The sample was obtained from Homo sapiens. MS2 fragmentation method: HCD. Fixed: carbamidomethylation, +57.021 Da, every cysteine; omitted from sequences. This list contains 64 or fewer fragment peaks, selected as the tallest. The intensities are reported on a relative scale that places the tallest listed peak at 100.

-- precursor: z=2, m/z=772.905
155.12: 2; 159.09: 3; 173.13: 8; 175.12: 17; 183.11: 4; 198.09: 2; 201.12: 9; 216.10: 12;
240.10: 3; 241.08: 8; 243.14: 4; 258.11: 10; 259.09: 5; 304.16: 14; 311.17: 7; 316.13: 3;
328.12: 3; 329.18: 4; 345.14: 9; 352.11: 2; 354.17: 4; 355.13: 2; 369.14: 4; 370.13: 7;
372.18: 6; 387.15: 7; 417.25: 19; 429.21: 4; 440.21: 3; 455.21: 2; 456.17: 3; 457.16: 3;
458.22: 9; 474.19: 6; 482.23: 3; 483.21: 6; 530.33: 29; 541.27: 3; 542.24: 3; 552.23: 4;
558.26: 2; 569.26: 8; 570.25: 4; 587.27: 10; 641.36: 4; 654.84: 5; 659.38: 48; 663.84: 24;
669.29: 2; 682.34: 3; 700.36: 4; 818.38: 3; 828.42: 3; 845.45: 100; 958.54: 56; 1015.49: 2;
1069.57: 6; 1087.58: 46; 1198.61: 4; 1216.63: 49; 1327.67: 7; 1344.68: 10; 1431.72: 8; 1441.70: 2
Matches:
1. LSQEELWELLER, probability 99%
Calculated monoisotopic mass: 1543.7882 Da
Matched intensity: 92%
Organism: Homo sapiens
Order not fixed by the main ion series: none
Annotation:
ion	m/z
W immonium	159.09
a2	173.13
y1	175.12
b2-H2O	183.11
internal SQ-H2O	198.09
b2	201.12
internal SQ	216.10
internal QE-H2O	240.10
internal EE-H2O	241.08
internal EL	243.14
internal QE	258.11
internal EE	259.09
y2	304.16
b3-H2O	311.17
internal WE	316.13
b3	329.18
internal SQE	345.14
internal EEL-H2O	354.17
internal QEE-H2O	369.14
internal EEL	372.18
internal QEE	387.15
y3	417.25
internal ELW	429.21
b4-H2O	440.21
b4	458.22
internal SQEE	474.19
y4	530.33
internal EELW	558.26
b5-H2O	569.26
b5-NH3	570.25
b5	587.27
y5-H2O	641.36
y5	659.38
y10-H2O²⁺	663.84
b6-H2O	682.34
b6	700.36
y6-NH3	828.42
y6	845.45
y7	958.54
b8	1015.49
y8-H2O	1069.57
y8	1087.58
y9-H2O	1198.61
y9	1216.63
y10-NH3	1327.67
y10	1344.68
y11	1431.72